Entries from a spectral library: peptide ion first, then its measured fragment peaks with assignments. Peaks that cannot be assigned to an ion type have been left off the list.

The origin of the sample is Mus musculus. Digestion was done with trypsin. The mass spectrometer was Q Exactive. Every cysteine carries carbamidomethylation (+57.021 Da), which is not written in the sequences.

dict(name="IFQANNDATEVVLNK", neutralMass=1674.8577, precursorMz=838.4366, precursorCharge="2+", mass=[101.070,120.080,129.101,130.085,147.112,200.101,229.117,233.164,244.128,261.155,276.132,374.238,389.215,473.305,572.368,873.490,1102.559,1216.604,1287.641], rel_int=[56,85,100,18,34,17,8,47,8,80,24,45,23,32,17,16,15,21,27], label=["immonium Q","immonium F","y1-H2O","y1-NH3","y1","internal-QA","internal-EV","a2","y2-NH3","b2","internal-FQ","y3","b3","y4","y5","y8","y10","y11","y12"])
Probability correct: 99%

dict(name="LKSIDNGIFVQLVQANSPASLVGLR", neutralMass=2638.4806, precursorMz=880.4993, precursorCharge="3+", mass=[101.071,120.081,175.119,228.134,341.219,345.228,644.404,812.498,841.473,899.535,988.549,1013.567,1084.608,1195.633,1212.666,1215.675,1311.730], rel_int=[34,60,58,32,23,23,18,100,18,41,22,73,71,29,70,30,31], label=["immonium Q","immonium F","y1","internal-VQ","internal-VQL","y3","y6","y8","b8","y9","b9","y10","y11","y12-NH3","y12","b11","y13"])
Probability correct: 99%